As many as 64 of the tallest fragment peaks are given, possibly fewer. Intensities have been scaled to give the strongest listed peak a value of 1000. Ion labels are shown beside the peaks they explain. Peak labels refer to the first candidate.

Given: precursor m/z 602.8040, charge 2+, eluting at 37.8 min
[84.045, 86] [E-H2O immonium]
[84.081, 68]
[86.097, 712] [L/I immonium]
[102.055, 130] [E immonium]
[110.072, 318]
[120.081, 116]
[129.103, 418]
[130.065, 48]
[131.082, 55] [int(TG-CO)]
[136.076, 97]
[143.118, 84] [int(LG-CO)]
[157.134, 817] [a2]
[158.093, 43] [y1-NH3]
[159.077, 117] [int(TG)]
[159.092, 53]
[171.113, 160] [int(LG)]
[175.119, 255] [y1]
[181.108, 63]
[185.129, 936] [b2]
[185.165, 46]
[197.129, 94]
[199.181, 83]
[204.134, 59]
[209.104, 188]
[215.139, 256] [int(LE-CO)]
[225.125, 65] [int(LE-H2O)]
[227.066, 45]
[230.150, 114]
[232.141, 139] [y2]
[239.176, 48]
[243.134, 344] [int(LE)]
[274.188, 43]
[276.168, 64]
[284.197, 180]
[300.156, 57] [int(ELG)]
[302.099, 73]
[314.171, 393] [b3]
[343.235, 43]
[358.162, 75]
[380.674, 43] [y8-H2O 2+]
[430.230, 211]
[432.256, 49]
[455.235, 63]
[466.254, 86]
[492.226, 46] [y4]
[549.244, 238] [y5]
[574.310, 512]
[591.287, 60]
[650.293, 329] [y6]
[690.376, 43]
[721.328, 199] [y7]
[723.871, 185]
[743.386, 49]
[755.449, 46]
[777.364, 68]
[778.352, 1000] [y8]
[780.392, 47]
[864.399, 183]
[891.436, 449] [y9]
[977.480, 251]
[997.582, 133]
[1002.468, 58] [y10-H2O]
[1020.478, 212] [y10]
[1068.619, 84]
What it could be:
* ALELGATGMEGR [very strong]
Elemental formula: C49H85N15O18S
Monoisotopic mass: 1203.5918 Da
Intensity explained: 62%
Cleavages seen: 9 of 11
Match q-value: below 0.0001
Protein match: VOC domain-containing protein (FRAAL3406, Q0RKA8)
Protein positions: 96-107
Organism: Frankia alni
Observed mass: 1203.593 Da

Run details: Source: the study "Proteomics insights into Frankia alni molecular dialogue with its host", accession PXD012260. Sample from Frankia alni ACN14a. Sample conditions: strain: ACN14a. The protein sample was treated with trypsin for digestion. Recorded on Q Exactive.